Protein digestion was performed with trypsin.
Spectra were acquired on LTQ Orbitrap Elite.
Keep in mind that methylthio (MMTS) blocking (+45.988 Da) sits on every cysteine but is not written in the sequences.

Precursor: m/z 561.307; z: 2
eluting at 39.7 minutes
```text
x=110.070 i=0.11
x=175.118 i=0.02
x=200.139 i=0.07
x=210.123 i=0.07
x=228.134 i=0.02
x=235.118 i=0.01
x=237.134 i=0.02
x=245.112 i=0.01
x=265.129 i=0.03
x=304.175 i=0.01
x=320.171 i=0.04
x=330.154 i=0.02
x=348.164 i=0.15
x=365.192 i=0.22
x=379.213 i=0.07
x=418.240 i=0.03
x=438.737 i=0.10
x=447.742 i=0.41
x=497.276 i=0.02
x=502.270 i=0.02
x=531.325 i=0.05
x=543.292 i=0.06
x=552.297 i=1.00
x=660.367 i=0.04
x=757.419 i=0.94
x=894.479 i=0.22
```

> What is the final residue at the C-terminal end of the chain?
R = arginine.

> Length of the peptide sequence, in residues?
The peptide is 10 residues long.

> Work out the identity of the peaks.
ion	m/z
y1 +R	175.118
y4 +GVS	418.240
y5 +I	531.325
y6 +E	660.367
y7 +P	757.419
y7++	379.213
y8 +H	894.479
y8++	447.742
y9++ +V	497.276
b2 +QV	228.134
b3 +H	365.192
y8-H2O++	438.737
b2-H2O	210.123
b3-NH3	348.164
a2	200.139
precursor-H2O++	552.297
internal-HP	235.118
internal-VH	237.134
imm. H	110.070

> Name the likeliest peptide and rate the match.
1. QVHPEIGVSR (99%)

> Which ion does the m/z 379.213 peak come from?
m/z 379.213 is assigned as y7++, that is, the last 7 residues (PEIGVSR), charge 2+.

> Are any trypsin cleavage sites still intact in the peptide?
No, none.